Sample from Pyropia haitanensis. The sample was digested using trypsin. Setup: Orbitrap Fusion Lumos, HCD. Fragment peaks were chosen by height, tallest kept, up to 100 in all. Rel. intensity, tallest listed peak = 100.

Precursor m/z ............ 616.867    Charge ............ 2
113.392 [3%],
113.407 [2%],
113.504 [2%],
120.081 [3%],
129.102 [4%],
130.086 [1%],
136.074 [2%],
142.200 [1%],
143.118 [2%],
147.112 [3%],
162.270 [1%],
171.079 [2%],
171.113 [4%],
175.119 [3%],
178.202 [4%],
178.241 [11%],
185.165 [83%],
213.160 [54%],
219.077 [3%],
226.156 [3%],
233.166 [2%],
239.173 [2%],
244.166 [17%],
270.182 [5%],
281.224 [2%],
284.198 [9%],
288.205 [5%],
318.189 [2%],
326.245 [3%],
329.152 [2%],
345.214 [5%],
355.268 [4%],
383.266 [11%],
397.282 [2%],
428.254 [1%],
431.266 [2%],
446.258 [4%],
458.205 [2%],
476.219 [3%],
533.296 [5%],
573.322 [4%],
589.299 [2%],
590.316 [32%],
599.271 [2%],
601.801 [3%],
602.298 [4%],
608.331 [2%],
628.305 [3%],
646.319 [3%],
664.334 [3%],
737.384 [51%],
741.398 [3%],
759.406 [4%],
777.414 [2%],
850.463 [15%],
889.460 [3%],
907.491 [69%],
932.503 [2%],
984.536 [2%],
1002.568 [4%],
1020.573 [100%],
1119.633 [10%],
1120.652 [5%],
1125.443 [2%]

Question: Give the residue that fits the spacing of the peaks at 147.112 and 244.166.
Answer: The gap comes to 97.054. The residue that fits is proline (P), residue mass 97.053.

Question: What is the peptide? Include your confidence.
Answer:
- IVLGLFGSTTPK: firm

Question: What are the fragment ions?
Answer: 120.081 = imm(F); 129.102 = y1-H2O; 130.086 = y1-NH3; 143.118 = internal LG-CO; 147.112 = y1; 171.113 = internal LG; 185.165 = a2; 213.160 = b2; 226.156 = y2-H2O; 244.166 = y2; 270.182 = internal VLG; 284.198 = internal LGL; 326.245 = b3; 345.214 = y3; 355.268 = a4; 383.266 = b4; 428.254 = y4-H2O; 431.266 = internal LGLF; 446.258 = y4; 533.296 = y5; 590.316 = y6; 737.384 = y7; 850.463 = y8; 907.491 = y9; 1002.568 = y10-H2O; 1020.573 = y10; 1119.633 = y11

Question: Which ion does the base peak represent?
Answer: The identity of the m/z 1020.573 peak is y10: the last 10 residues (LGLFGSTTPK), charge 1+.

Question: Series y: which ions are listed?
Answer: y1, y2, y3, y4, y5, y6, y7, y8, y9, y10 and y11.